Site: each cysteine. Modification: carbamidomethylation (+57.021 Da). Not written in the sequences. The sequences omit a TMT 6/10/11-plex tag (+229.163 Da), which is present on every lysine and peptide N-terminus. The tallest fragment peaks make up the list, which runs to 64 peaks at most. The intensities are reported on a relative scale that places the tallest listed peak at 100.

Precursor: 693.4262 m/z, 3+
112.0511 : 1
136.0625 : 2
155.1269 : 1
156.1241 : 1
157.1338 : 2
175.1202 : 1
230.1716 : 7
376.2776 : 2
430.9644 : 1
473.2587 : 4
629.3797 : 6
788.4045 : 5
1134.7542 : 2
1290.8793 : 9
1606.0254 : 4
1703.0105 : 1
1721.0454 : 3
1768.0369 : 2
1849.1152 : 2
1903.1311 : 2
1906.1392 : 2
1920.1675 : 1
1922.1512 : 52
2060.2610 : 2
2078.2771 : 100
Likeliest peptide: QDISDKKAEK
Conf.: fairly high
Next best: none in contention
Mods: only the fixed ones
Molecular formula: C80[13C]16H164N18[15N]4O27
Theoretical neutral mass: 2077.2554 Da
Bonds covered: 4 of 9
Source protein: Calcium-binding protein 39 (CAB39, Q9Y376)
Taxon: Homo sapiens
Observed mass: 2077.257 Da
Residues the ladder does not order: I3-D5, K6-E9
Peak annotations:
376.28 → y1
1290.88 → y5
1606.03 → y8
1721.05 → y9
473.26 → b2
788.40 → b5
1703.01 → b9
2078.28 → precursor
230.17 → tag ion

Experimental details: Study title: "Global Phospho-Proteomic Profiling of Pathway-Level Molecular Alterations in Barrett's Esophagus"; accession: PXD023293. The biological source of the sample is Homo sapiens. Recorded for this sample: material: esophageal biopsy; multiplexed: Barrett's esophagus, paired adjacent normal and non-Barrett's control biopsies. Digest: trypsin. The mass spectrometer was Q Exactive HF-X. Fragments with a clear isotope pattern were recalculated as singly charged ions.